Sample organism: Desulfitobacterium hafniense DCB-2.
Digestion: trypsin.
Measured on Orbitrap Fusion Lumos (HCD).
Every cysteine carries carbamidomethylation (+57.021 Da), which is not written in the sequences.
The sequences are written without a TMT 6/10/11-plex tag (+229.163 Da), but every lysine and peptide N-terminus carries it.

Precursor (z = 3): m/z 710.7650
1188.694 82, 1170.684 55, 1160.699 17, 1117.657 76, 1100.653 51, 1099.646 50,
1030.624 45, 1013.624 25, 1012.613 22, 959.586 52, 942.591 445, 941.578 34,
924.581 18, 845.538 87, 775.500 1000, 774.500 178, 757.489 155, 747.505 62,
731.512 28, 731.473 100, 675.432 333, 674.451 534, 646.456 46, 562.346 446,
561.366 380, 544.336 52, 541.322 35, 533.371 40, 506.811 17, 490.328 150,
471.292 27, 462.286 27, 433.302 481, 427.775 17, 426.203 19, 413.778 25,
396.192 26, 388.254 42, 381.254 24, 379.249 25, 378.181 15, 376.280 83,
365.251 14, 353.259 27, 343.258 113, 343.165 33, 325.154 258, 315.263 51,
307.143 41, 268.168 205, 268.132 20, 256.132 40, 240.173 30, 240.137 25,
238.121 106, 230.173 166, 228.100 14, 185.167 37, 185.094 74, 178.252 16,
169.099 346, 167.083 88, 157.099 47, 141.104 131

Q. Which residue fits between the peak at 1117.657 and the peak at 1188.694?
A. The distance between the peaks is 71.037, which fits the residue mass of alanine (A), 71.037.

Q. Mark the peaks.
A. y1+ 376.280, y2+ 433.302, y3+ 562.346, y4+ 675.432, y5+ 774.500, y6+ 845.538, y7+ 942.591, y8+ 1013.624, y9+ 1100.653, b1+ 343.258, b2+ 490.328, b3+ 561.366, b4+ 674.451, b5+ 775.500, b7+ 959.586, b8+ 1030.624, b9+ 1117.657, b10+ 1188.694, y3-H2O+ 544.336, y7-H2O+ 924.581, b5-H2O+ 757.489, b7-H2O+ 941.578, b8-H2O+ 1012.613, b9-H2O+ 1099.646, b10-H2O+ 1170.684, a1+ 315.263, a3+ 533.371, a4+ 646.456, a5+ 747.505, a10+ 1160.699, int. AP-CO 141.104, int. PS-CO 157.099, int. PS-H2O 167.083, int. AP 169.099, int. PS 185.094, int. PSA-H2O 238.121, int. APA 240.137, int. PSA 256.132, int. PAV 268.168, int. PSAS 343.165, int. PAVI 381.254, tag ion 230.173

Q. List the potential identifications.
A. IFALTPSASAPAVIEGK
Confidence: firm
Other possibilities: nothing close

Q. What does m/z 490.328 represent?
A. At m/z 490.328 the ion is b2+, which denotes the first 2 residues (IF), charge 1+.

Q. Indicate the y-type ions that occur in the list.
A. y1, y2, y3, y4, y5, y6, y7, y8 and y9.

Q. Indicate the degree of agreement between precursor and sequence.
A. Compared with the calculated m/z (710.7573), the error amounts to +10.8 ppm.

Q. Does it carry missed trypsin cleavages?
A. No missed cleavages.